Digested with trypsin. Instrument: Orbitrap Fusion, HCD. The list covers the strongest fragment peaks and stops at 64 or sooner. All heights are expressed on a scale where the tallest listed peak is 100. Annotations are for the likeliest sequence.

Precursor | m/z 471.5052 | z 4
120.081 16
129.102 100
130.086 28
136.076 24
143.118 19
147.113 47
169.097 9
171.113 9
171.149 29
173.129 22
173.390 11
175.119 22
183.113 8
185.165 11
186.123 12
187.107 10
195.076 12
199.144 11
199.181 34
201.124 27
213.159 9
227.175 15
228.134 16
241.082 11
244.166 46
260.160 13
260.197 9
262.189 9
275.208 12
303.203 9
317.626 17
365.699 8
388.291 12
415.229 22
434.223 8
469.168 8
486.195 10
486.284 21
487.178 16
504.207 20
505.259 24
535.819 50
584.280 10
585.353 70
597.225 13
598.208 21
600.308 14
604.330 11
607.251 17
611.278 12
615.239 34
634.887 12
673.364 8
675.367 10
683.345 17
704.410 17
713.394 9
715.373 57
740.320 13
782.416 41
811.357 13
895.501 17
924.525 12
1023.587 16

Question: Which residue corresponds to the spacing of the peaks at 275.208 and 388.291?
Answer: The distance between the peaks is 113.083, which fits the residue mass of leucine or isoleucine (L/I), 113.084.

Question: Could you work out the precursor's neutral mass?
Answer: 1881.992 Da, where the mass equals 4 times (m/z − 1.00728).

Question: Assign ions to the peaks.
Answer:
| m/z | ion |
|---|---|
| 147.113 | y1 +K |
| 275.208 | y2 +K |
| 388.291 | y3 +L |
| 486.284 | y8 2+ |
| 535.819 | y9 2+ +V |
| 585.353 | y10 2+ +V |
| 634.887 | y11 2+ +V |
| 487.178 | b4 |
| 615.239 | b5 +Q |
| 129.102 | y1-H2O |
| 130.086 | y1-NH3 |
| 241.082 | b2-NH3 |
| 469.168 | b4-H2O |
| 597.225 | b5-H2O |
| 598.208 | b5-NH3 |

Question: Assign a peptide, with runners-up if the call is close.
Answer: QEDNQVVVTRPNDLKK
Probability correct: 99%

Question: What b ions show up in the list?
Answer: b4 and b5.

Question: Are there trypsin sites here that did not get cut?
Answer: 1: after K15.